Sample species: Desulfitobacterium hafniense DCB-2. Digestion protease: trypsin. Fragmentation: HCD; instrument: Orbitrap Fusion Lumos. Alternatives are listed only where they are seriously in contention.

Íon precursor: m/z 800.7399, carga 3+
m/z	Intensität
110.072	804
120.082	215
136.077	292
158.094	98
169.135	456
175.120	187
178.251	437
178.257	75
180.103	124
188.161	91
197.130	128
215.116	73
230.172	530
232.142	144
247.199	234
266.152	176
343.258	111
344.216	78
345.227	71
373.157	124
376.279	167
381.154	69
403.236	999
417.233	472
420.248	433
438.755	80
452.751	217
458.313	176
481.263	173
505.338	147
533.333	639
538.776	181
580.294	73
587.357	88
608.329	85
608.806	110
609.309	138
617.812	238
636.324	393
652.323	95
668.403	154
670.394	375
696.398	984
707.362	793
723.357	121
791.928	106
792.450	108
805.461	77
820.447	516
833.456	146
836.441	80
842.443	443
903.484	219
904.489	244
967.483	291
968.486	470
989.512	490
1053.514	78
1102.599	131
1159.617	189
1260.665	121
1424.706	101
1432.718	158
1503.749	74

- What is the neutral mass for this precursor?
  In daltons, 2399.198, from (m/z − 1.00728) × 3.

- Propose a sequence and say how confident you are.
  * [+229.1629]-W[+3.9949]IYHAGDTGLFGDM[+15.9949]ELIGR: probable, 90%

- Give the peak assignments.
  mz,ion
110.072,immonium H
120.082,immonium F
136.077,immonium Y
158.094,y1-NH3+
175.120,y1+
215.116,y2-NH3+
230.172,intact tag
232.142,y2+
345.227,y3+
381.154,int(HAGD)
417.233,b4++
420.248,b1+
452.751,b5++
458.313,y4+
481.263,b6++
505.338,a2+
533.333,b2+
538.776,b7++
580.294,b8-H2O++
587.357,y5+
608.806,b9-H2O++
609.309,b9-H2O++ 13C
617.812,b9++
668.403,a3+
670.394,y6-CH4SO+
696.398,b3+
805.461,a4+
833.456,b4+
842.443,y8-CH4SO+
904.489,b5+
989.512,y9-CH4SO+
1053.514,y9+
1102.599,y10-CH4SO+
1159.617,y11-CH4SO+
1260.665,y12-CH4SO+
1432.718,y14-CH4SO+
1503.749,y15-CH4SO+

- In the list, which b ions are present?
  b1, b2, b3, b4, b5, b6, b7 and b9.

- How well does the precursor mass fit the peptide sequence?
  Calculated m/z 800.7334 implies an error of +8.2 ppm.

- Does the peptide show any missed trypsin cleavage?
  No site was missed.